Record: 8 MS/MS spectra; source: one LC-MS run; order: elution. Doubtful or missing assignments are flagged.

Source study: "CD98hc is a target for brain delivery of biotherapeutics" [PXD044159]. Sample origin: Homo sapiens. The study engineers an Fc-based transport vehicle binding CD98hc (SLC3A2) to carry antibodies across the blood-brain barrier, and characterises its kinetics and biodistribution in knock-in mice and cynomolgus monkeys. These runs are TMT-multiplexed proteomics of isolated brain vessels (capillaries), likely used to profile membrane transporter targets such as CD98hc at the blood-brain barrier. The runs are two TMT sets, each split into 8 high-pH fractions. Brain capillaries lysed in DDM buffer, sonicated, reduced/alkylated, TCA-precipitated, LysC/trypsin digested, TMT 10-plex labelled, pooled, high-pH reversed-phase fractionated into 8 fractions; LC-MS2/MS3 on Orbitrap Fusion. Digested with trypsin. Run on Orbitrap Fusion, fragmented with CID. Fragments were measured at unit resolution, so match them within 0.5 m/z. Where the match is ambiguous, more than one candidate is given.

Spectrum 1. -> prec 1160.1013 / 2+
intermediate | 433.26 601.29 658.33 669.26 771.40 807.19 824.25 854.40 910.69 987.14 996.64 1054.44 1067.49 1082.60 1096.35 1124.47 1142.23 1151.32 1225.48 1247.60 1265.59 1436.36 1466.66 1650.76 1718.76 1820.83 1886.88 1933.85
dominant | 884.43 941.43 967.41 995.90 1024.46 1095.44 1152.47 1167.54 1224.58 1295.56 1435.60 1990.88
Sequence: [TMT6plex]-VGP[Oxidation]P[Oxidation]GPSGNAGP[Oxidation]P[Oxidation]GP[Oxidation]P[Oxidation]GPAGK[TMT6plex]
Chance of being right: 75%
Competing matches: another sequence or form (25%)
Matched peaks:
433.26	y2
601.29	y4
658.33	y5
669.26	b5
771.40	y6
854.40	y17^2
884.43	y7
910.69	y18^2
941.43	y8
967.41	y19^2
987.14	y20-18^2
995.90	y20^2
1024.46	b9
1054.44	y9
1067.49	a10
1095.44	b10
1096.35	b10+i
1124.47	a11
1151.32	parent-18^2
1152.47	b11
1167.54	y10
1224.58	y11
1225.48	y11+i
1247.60	b12-18
1265.59	b12
1295.56	y12
1435.60	b14
1466.66	y14
1650.76	y16
1718.76	b17
1820.83	y18
1886.88	b19
1933.85	y19
1990.88	y20

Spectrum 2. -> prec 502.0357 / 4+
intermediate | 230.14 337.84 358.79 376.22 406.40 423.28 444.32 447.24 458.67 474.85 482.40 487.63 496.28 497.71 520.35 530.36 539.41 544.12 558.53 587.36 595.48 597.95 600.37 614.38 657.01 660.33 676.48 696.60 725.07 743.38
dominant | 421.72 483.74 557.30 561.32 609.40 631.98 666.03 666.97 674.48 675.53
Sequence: [TMT6plex]-LTIGEGQQ[Deamidated]HHLGGAK[TMT6plex]
Chance of being right: 65%
Competing matches: [TMT6plex]-LTIGEGQ[Deamidated]QHHLGGAK[TMT6plex] (30%)
The peaks do not settle the modification site.
Taxon: Homo sapiens
Matched peaks for the first candidate:
337.84	y5^2
376.22	y1
406.40	y6^2
421.72	y10^3
444.32	b2
447.24	y2
474.85	y7^2
497.71	parent-18^4
520.35	b8-18^2 or b13^3
539.41	y8^2 or b3-18
544.12	b14^3
557.30	b3
561.32	y4
597.95	b9^2
614.38	b4
631.98	y10^2
666.03	b10^2
674.48	y5
696.60	y11^2
725.07	y12^2
743.38	b5

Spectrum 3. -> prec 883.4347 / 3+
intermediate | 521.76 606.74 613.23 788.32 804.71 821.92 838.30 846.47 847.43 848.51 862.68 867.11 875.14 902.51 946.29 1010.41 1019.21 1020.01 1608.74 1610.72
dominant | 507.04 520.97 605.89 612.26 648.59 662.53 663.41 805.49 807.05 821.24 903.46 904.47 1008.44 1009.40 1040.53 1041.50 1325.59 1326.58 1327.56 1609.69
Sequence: [TMT6plex]-GFP[Oxidation]GLEGHP[Oxidation]GLP[Oxidation]GFP[Oxidation]GPEGP[Oxidation]P[Oxidation]GPR
Chance of being right: 20%
Competing matches: [TMT6plex]-GFP[Oxidation]GLEGHP[Oxidation]GLP[Oxidation]GFP[Oxidation]GPEGPP[Oxidation]GP[Oxidation]R (20%); another sequence or form (60%)
The peaks do not settle the modification site.
Matched peaks for the first candidate:
520.97	b8^2
605.89	b10^2
612.26	y6
613.23	y6+i
662.53	b11^2
788.32	y23^3
804.71	y16^2
821.24	b14^2
838.30	y8
846.47	b6
903.46	b7
1008.44	y10
1009.40	y10+i
1019.21	b18^2
1040.53	b8
1041.50	b8+i
1325.59	y13
1608.74	y16

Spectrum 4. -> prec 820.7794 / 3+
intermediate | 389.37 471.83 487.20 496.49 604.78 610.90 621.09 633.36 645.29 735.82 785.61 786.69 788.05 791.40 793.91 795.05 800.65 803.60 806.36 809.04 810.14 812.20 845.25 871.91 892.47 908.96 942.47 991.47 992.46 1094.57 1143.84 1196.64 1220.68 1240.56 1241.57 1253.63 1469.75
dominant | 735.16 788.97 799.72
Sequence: [TMT6plex]-HPEAILTPMPEGLSQ[Deamidated]QQVVR
Chance of being right: 15%
Competing matches: [TMT6plex]-HPEAILTPMPEGLSQQ[Deamidated]QVVR (15%); [TMT6plex]-HPEAILTPMPEGLSQQQ[Deamidated]VVR (10%); another sequence or form (60%)
The peaks do not settle the modification site.
Matched peaks for the first candidate:
389.37	b5^2
496.49	b7^2
621.09	y11^2
735.16	y13^2
785.61	y14^2
799.72	b13-18^2
845.25	y7
991.47	b7
992.46	b7+i
1094.57	b18^2
1143.84	b19^2
1241.57	y11
1469.75	y13

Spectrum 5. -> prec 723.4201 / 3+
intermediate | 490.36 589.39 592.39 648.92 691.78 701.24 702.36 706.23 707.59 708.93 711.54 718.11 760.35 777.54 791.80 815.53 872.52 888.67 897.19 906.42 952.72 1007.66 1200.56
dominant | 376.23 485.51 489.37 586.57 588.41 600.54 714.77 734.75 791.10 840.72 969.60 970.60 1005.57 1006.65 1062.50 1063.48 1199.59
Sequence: [TMT6plex]-Q[Deamidated]AEVTFVGHPGNLVIK[TMT6plex]
Chance of being right: 90%
Competing matches: none
Mods: a TMT 6/10/11-plex tag on the N-terminus, deamidation on Q1 and a TMT 6/10/11-plex tag on K16; Mass error: -1.0 ppm; Backbone bonds with an ion: 10 of 15; Taxon: Homo sapiens
Matched peaks:
376.23	y1
485.51	y7^2
489.37	y2
490.36	y2+i
588.41	y3
589.39	y3+i
600.54	b9^2
648.92	b10^2
734.75	b12^2
791.10	b13^2
815.53	y5
840.72	b14^2
872.52	y6
897.19	b15^2
906.42	b6
969.60	y7
1005.57	b7
1062.50	b8
1199.59	b9
1200.56	b9+i

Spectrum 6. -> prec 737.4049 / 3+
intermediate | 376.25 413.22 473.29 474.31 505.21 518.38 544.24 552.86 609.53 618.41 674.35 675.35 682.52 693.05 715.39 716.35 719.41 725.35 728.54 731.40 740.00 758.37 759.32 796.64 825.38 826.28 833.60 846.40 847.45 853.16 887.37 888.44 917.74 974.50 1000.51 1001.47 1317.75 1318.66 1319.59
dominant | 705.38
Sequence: [TMT6plex]-AQDGSHPLSLQDLIEK[TMT6plex] as its M+1 isotope
Chance of being right: 80%
Competing matches: [TMT6plex]-AQDGSHPLSLQ[Deamidated]DLIEK[TMT6plex] (5%); another sequence or form (15%)
Taxon: Homo sapiens
Matched peaks for the first candidate:
376.25	y1
413.22	b6^2
505.21	y2
518.38	b8^2
544.24	b3
552.86	b9-18^2
609.53	b10-18^2
618.41	y3
682.52	b11^2
693.05	y10^2
740.00	b12^2
796.64	b13^2 or y12-17^2
825.38	b6
826.28	b6+i
833.60	y13^2
846.40	y5
853.16	b14^2
917.74	b15^2
974.50	y6

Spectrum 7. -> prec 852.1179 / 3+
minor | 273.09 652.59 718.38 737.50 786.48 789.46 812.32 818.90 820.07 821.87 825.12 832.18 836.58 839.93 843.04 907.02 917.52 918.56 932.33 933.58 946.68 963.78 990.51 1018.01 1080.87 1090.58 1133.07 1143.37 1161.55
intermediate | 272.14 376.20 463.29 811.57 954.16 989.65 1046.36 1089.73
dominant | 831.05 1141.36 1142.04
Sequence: [TMT6plex]-NINADEAAAM[Oxidation]GAVYQAAALSK[TMT6plex] as its M+1 isotope
Chance of being right: 90%
Competing matches: none
Mods: a TMT 6/10/11-plex tag on the N-terminus, oxidation on M10 and a TMT 6/10/11-plex tag on K21; Backbone bonds with an ion: 7 of 20; Taxon: Homo sapiens
Matched peaks:
376.20	y1
463.29	y2
718.38	y5
789.46	y6
818.90	b14^2
917.52	y7
918.56	b16^2
954.16	b17^2
989.65	b18^2
1046.36	b19^2
1089.73	b20^2

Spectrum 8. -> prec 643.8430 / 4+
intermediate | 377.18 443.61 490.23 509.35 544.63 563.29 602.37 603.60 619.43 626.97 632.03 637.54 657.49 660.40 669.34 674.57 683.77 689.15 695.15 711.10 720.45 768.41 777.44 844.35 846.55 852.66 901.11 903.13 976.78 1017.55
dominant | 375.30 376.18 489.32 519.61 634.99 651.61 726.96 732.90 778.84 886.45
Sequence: no reliable match